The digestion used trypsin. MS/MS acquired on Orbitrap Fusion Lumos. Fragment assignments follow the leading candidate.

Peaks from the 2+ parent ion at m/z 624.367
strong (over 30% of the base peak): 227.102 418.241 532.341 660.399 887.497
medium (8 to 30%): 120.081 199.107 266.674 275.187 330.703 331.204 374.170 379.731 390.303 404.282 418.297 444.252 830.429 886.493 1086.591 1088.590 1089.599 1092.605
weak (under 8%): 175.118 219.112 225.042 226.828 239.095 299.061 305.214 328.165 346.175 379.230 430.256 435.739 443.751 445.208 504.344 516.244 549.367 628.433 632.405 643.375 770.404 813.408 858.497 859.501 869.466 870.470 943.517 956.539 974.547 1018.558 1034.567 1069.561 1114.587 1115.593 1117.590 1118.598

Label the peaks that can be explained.
y4 418.241 | y8 830.429 | b1 418.297 | a1 390.303 | cleaved tag 305.214 | y1 175.118 | y8-NH3 813.408 | b7 974.547 | b3 628.433 | y5-NH3 516.244 | b7-H2O 956.539

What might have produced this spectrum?
[TMTpro]-IPLSDGSVR
Probability: 0.98

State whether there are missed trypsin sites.
Missed cleavages: none.

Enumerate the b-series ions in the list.
b1, b3 and b7.